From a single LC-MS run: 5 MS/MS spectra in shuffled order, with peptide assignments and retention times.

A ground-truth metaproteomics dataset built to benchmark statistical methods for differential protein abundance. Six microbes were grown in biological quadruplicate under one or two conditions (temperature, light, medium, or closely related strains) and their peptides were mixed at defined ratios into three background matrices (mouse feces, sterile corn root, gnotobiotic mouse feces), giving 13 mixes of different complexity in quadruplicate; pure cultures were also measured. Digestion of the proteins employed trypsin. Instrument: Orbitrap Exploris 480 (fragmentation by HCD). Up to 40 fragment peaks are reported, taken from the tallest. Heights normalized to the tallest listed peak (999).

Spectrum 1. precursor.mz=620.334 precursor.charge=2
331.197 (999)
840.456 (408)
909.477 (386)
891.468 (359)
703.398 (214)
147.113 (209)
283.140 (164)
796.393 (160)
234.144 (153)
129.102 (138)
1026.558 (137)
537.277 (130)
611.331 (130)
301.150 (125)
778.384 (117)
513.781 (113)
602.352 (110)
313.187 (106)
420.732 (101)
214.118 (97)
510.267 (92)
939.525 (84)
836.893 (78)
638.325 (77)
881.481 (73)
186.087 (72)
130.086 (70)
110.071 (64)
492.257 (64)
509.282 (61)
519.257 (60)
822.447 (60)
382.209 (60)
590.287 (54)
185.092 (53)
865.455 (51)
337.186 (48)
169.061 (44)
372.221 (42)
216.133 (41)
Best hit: GGVSVHTGTIPSK, confident
Annotated peaks: 110.071 is imm. H | 129.102 is y1-H2O | 130.086 is y1-NH3 | 147.113 is y1 | 185.092 is int PS | 214.118 is b3 | 216.133 is y2-H2O | 234.144 is y2 | 283.140 is b4-H2O | 301.150 is b4 | 313.187 is y3-H2O | 331.197 is y3 | 382.209 is b5-H2O | 420.732 is y8 2+ | 509.282 is a6 | 513.781 is y10 2+ | 537.277 is b6 | 602.352 is y6 | 611.331 is prec-H2O 2+ | 638.325 is b7 | 703.398 is y7 | 778.384 is b9-H2O | 796.393 is b9 | 822.447 is y8-H2O | 840.456 is y8 | 881.481 is a10 | 891.468 is b10-H2O | 909.477 is b10 | 939.525 is y9 | 1026.558 is y10
RT: 47.6 min

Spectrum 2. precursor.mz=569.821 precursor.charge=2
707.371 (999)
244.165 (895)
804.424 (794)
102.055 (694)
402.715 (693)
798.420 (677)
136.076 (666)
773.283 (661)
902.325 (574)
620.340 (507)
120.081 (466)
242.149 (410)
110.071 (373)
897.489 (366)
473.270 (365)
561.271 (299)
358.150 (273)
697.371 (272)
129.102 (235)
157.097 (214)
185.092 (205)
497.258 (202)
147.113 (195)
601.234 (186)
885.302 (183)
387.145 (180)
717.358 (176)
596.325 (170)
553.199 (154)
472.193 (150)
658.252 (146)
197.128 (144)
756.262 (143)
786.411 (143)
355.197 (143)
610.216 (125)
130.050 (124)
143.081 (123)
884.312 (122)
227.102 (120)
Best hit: AAVVTTVGHQR, confident
Annotated peaks: 110.071 is imm. H | 143.081 is b2 | 242.149 is b3 | 497.258 is y4 | 596.325 is y5 | 697.371 is y6 | 798.420 is y7 | 897.489 is y8
RT: 46.4 min

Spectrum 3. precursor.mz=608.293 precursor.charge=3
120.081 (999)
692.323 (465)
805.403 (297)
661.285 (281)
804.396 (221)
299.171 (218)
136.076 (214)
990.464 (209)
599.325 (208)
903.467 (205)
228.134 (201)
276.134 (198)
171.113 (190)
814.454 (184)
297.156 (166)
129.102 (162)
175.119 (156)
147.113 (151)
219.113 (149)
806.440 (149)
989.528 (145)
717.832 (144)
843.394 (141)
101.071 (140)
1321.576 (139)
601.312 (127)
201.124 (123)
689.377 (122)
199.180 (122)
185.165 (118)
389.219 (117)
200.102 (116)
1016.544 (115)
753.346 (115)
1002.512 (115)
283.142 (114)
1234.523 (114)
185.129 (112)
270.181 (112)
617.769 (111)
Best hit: IGFALSN[Deamidated]EFSDHVTER, confident
Annotated peaks: 120.081 is imm. F | 171.113 is b2 | 175.119 is y1 | 276.134 is int GFA | 389.219 is b4 | 617.769 is y10 2+ | 661.285 is y11 2+ | 717.832 is y12 2+ | 753.346 is y13 2+ | 843.394 is y7 | 990.464 is y8 | 1234.523 is y10
RT: 91.9 min

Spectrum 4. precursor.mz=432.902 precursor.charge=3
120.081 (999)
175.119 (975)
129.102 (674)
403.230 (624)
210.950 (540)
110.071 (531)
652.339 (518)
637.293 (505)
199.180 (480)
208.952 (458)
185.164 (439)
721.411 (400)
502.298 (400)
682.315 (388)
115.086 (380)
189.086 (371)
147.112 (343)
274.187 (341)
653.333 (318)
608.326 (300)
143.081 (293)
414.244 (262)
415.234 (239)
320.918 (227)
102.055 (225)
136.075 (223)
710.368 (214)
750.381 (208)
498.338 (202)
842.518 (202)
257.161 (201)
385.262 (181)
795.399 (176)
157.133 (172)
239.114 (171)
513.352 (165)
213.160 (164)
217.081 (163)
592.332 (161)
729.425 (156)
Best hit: SETHLNIVEVR, confident
Annotated peaks: 102.055 is imm. E | 110.071 is imm. H | 175.119 is y1 | 189.086 is a2 | 217.081 is b2 | 257.161 is y2-NH3 | 274.187 is y2 | 403.230 is y3 | 502.298 is y4 | 682.315 is b6 | 729.425 is y6 | 795.399 is b7
RT: 57.6 min

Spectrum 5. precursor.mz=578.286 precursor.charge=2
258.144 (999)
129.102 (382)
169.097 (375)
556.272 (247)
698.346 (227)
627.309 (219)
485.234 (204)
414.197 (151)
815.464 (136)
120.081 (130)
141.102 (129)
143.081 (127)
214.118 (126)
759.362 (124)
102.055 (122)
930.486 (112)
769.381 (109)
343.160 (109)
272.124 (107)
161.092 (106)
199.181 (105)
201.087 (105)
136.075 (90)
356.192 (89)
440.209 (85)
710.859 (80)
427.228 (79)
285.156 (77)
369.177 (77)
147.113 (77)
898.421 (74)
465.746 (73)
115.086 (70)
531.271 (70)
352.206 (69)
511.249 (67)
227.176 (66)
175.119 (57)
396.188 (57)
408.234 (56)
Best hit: AAAEAAAAAAEPAA, confident
Annotated peaks: 102.055 is imm. E | 115.086 is a2 | 141.102 is int PA-CO | 143.081 is b2 | 161.092 is y2 | 169.097 is int PA | 201.087 is int AE | 214.118 is b3 | 258.144 is y3 | 272.124 is int AAE | 285.156 is int AAAA | 343.160 is b4 | 369.177 is y4-H2O | 396.188 is b5-H2O | 414.197 is b5 | 440.209 is y5-H2O | 485.234 is b6 | 511.249 is y6-H2O | 556.272 is b7 | 627.309 is b8 | 698.346 is b9 | 769.381 is b10 | 898.421 is b11
RT: 59.1 min